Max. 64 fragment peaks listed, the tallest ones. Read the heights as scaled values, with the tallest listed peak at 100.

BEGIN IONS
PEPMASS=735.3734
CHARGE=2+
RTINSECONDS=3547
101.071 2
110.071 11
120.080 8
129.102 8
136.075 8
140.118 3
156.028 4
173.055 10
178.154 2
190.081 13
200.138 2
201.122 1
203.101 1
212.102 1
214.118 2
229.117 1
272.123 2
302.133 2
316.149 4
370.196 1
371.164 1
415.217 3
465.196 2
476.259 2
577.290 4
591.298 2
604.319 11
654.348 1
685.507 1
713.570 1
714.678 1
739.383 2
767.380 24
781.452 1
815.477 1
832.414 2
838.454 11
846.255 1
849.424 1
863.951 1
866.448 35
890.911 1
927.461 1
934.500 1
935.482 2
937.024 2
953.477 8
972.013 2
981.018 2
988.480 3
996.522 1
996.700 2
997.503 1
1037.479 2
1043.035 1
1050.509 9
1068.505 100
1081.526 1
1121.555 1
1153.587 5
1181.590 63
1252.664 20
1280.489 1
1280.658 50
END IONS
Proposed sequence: TRAFQYVSDLVNG
Certainty: 99%
PTMs: none
Elemental formula: C65H100N18O21
Calculated monoisotopic mass: 1468.7310 Da
Matched intensity: 82%
Bond coverage: 8 of 12
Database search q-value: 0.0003
From protein: UDP-glucuronic acid decarboxylase 1 (UXS1, A0AAA9T394)
Position in protein: 296-308
Organism: Bos taurus
Observed mass: 1468.732 Da
Order not fixed by the main ion series: T1-F4, N12-G13
Fragment assignments: y2 190.081, b4 476.259, b5 604.319, b6 767.380, b7 866.448, b8 953.477, b9 1068.505, b10 1181.590, b10(2+) 591.298, b11 1280.658, y2-NH3 173.055, y3-NH3 272.123, b7-NH3 849.424, a6 739.383, a7 838.454, a10 1153.587, a11 1252.664, internal-DL-CO 201.122, internal-VN 214.118, internal-DL 229.117, internal-VSD 302.133, internal-SDL 316.149, internal-VSDL 415.217, internal-YVSD 465.196, immonium Q 101.071, immonium F 120.080, immonium Y 136.075

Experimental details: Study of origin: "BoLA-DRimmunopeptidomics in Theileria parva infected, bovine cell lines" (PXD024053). Origin (species): Bos taurus. Enzyme: none (no digestion step).